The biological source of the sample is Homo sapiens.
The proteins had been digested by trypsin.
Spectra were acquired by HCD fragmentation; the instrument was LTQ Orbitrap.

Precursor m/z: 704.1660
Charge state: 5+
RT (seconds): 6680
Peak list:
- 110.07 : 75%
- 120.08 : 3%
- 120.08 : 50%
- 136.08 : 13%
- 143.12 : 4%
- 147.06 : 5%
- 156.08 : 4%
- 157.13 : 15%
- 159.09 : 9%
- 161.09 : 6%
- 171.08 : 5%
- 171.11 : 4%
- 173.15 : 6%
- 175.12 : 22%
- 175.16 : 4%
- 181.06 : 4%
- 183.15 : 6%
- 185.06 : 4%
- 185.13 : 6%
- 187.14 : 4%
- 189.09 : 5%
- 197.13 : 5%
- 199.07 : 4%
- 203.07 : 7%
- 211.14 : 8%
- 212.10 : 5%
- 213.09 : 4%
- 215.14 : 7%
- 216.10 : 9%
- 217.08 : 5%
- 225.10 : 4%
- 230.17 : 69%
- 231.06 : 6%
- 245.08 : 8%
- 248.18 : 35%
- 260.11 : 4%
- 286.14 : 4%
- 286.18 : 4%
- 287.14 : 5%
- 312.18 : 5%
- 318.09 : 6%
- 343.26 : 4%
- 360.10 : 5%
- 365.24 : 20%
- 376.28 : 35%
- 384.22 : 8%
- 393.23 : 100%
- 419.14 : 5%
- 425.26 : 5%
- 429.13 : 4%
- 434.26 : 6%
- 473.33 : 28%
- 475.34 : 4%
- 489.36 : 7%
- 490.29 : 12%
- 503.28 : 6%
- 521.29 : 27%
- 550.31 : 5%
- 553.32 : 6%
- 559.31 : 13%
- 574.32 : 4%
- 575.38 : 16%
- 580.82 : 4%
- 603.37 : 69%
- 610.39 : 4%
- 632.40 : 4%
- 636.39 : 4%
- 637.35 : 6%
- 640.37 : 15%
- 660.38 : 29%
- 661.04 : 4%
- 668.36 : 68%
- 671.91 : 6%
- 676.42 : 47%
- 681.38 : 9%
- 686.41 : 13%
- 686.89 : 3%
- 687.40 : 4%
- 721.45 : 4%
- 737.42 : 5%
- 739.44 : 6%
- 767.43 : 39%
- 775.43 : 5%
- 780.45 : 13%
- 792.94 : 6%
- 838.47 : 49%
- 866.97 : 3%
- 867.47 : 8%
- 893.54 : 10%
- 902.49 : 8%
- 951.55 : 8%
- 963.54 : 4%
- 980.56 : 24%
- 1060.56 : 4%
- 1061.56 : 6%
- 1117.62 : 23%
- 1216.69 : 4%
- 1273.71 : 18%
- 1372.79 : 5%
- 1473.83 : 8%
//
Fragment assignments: y1 +R = 175.12, y2 +H = 312.18, y3 +L = 425.26, y4 +Q = 553.32, y5 +Q = 681.38, y6 +V = 780.45, y7 +I = 893.54, y8 +S = 980.56, y9 +H = 1117.62, y9++ = 559.31, y10 +V = 1216.69, y11 +G = 1273.71, y11++ = 637.35, y12 +V = 1372.79, y12++ = 686.89, y13 +T = 1473.83, y13++ = 737.42, y15++ +MQ = 866.97, y16++ +A = 902.49, b2 +[+229.1629]-GF = 434.26, b3 +S = 521.29, b4 +F = 668.36, b5 +V = 767.43, b6 +A = 838.47, b7 +I = 951.55, y8-NH3 = 963.54, y9-H2O++ = 550.31, y14-NH3++ = 792.94, b3-H2O = 503.28, a4 = 640.37, a5 = 739.44, internal VA-CO = 143.12, internal AI-CO = 157.13, internal TS-CO = 161.09, internal TS-H2O = 171.08, internal VA = 171.11, internal SD-H2O = 185.06, internal AI = 185.13, internal IT-CO = 187.14, internal TS = 189.09, internal IT-H2O = 197.13, internal ES-H2O = 199.07, internal SD = 203.07, internal IT = 215.14, internal SQ = 216.10, internal ES = 217.08, internal HS = 225.10, internal DD = 231.06, internal DE = 245.08, internal MQ = 260.11, internal AIT = 286.18, internal SQA = 287.14, internal SDD = 318.09, internal DDE = 360.10, internal TSDD = 419.14, immonium H = 110.07, immonium F = 120.08, tag ion = 230.17, y12++ iso1 = 687.40
Peptide: [+229.1629]-GFSFVAITSDDESQAMQTVGVHSIVQQLHR
P(correct): 90%
Modified residues: a TMT 6/10/11-plex tag on the N-terminus
Molecular formula: C150[13C]4H243N42[15N]O49S
Mass error: +7.6 ppm
Explained intensity: 58%
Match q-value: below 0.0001
Order taken from the database: G1-F2, T8-Q14, M16-Q17